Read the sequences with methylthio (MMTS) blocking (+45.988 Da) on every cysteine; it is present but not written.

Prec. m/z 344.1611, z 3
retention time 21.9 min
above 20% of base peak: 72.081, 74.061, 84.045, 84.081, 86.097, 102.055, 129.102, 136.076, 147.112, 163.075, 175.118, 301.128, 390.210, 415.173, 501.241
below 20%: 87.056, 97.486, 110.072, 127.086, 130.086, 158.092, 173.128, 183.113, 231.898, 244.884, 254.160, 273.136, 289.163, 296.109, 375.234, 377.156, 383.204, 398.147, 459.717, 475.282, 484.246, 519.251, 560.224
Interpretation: YHNPETNR - 0.99
Modified residues: none
Molecular formula: C43H63N15O15
Explained intensity: 46%
Bonds covered: 6 of 7
Source protein: Glycerol-3-phosphate O-acyltransferase 1 (SCT1, P32784)
Position in protein: 321-328
Organism: Saccharomyces cerevisiae
Order taken from the database: Y1-H2
Peak annotations: 74.06: T immonium, 84.05: E-H2O immonium, 87.06: N immonium, 102.06: E immonium, 110.07: H immonium, 136.08: Y immonium, 158.09: y1-NH3, 175.12: y1, 273.14: a2, 289.16: y2, 301.13: b2, 390.21: y3, 398.15: b3-NH3, 415.17: b3, 501.24: y4-H2O, 519.25: y4

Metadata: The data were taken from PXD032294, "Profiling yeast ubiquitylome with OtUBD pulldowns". Sample from Saccharomyces cerevisiae. The sample: material: whole cell lysate, affinity pulldown eluate; medium: YPD; time: mid-exponential phase. Proteolysis was carried out with trypsin. The instrument was Q Exactive.